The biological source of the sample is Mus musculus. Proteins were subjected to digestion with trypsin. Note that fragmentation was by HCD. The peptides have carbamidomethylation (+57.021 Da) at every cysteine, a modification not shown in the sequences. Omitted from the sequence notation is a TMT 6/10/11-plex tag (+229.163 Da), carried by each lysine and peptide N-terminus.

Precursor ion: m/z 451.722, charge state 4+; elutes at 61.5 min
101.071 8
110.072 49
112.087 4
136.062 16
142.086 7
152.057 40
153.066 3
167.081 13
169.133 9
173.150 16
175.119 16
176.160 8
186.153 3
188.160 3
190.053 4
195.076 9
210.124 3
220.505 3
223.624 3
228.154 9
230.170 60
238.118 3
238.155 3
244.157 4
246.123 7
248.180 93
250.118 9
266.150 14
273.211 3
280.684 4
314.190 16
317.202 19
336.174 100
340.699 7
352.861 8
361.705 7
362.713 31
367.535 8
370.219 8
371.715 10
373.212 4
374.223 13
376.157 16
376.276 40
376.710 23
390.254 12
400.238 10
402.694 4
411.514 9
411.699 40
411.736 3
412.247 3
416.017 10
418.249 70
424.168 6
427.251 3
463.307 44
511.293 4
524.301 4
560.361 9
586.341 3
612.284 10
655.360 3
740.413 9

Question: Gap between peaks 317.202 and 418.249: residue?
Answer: The residue mass of threonine (T) is 101.048, which matches the gap of 101.047.

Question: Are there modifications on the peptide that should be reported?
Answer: Yep: phosphorylation on S5 and phosphorylation on S9.

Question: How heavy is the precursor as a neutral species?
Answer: The m/z less the proton mass (1.00728), all multiplied by 4, is 1802.859 Da.

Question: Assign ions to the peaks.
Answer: 376.276 y1 +K; 463.307 y2 +S; 560.361 y3 +P; 280.684 y3²⁺; 317.202 b1 +S; 418.249 b2 +T; 586.341 b4 +PA; 400.238 b2-H2O; 655.360 b5-H3PO4; 390.254 a2; 101.071 imm Q; 230.170 intact tag

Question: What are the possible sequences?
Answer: STPAS(+79.97)PVQS(+79.97)PSK
Match probability: 99%
Not ruled out: none close

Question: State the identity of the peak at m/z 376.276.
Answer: What appears at m/z 376.276 is y1, namely the last residue (K), charge 1+.

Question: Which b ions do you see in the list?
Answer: b1, b2 and b4.

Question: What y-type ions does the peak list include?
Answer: y1, y2 and y3.

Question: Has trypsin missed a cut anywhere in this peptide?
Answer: No site was missed.